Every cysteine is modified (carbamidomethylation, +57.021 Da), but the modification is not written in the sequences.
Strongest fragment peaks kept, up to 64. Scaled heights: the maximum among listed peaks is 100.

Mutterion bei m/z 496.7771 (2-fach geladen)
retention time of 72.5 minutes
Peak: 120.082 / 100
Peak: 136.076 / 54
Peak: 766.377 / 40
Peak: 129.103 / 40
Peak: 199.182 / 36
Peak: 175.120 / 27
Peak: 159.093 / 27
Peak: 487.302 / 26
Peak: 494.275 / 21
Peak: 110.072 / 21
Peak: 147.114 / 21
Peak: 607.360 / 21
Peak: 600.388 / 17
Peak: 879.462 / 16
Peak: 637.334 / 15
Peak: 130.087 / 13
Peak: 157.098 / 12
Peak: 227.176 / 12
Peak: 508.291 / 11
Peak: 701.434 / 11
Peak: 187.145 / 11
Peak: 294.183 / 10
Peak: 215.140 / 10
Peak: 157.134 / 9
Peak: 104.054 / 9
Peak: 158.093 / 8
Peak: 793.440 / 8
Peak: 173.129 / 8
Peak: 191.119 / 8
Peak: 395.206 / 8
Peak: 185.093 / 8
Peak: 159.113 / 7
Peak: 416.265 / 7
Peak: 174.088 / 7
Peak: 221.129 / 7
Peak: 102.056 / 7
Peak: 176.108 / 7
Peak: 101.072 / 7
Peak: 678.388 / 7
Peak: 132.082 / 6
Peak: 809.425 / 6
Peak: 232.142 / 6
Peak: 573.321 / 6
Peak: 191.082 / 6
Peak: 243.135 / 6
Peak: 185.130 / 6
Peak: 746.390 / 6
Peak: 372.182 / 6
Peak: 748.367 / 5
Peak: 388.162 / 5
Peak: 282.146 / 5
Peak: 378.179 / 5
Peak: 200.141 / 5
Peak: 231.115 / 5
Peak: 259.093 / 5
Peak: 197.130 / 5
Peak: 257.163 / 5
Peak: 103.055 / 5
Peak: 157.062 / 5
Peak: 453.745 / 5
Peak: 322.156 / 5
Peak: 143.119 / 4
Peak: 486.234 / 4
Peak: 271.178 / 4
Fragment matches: imm(E) at 102.056, imm(Y) at 136.076, y1-NH3 at 158.093, y1 at 175.120, a2 at 199.182, b2 at 227.176, y2 at 232.142, y3-NH3 at 378.179, y3 at 395.206, y4 at 508.291, y5 at 637.334, y6-H2O at 748.367, y6 at 766.377, y7 at 879.462
Ranked matches: {"ILEELYGR": "99%"}
Precursor error: +5.8 ppm | Cleavages seen: 7 of 7 | Source protein: V-type proton ATPase subunit B (VMA2, Q59PT0) | Precursor neutral mass: 991.540 Da

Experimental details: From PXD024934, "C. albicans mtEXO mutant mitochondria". This one is from Candida albicans. The sample: material: isolated mitochondria; extract: FASP trypsin digest. Enzymatic digestion was performed using trypsin. Mass spectrometer: LTQ Orbitrap Elite. Fragmentation method: HCD.